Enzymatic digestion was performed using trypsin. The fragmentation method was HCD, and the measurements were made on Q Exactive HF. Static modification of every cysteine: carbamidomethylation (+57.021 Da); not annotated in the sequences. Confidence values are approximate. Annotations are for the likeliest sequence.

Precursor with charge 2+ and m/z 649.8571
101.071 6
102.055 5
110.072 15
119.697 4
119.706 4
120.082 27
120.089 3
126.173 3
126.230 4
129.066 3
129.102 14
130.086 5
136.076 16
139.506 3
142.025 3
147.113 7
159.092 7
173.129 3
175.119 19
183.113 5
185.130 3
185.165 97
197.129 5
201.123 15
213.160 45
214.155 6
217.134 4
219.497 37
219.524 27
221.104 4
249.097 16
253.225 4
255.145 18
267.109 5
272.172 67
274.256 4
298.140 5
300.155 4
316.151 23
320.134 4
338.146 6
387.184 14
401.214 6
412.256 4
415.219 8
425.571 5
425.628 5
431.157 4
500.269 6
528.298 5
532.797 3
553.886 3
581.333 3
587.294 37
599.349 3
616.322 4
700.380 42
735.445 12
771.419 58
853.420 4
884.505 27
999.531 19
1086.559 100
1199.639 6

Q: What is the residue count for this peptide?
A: 11 residues in total.

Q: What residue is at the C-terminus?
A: Arginine, R.

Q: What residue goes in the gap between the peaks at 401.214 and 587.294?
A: For a gap of 186.080, the match is tryptophan (W), with residue mass 186.079.

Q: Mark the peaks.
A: 1086.559 y9; 185.165 a2; 272.172 y2; 771.419 y6; 213.160 b2; 700.380 y5; 587.294 y4; 884.505 y7; 316.151 int LSD; 999.531 y8; 175.119 y1; 255.145 y2-NH3; 201.123 int LS; 415.219 b4; 159.092 imm. W; 401.214 y3; 500.269 y8(2+); 1199.639 y10; 102.055 imm. E; 528.298 b5; 183.113 int LS-H2O; 298.140 int LSD-H2O; 300.155 int DLA; 581.333 b6-H2O; 599.349 b6; 173.129 int LS-CO; 185.130 int LA

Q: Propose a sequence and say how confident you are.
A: VLSDLAIWEPR
Est. probability: 0.99
Runners-up: -

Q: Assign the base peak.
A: m/z: 1086.559 | Ion: y9 | Description: the last 9 residues (SDLAIWEPR), charge 1+

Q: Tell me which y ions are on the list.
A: y1, y2, y3, y4, y5, y6, y7, y8, y9 and y10.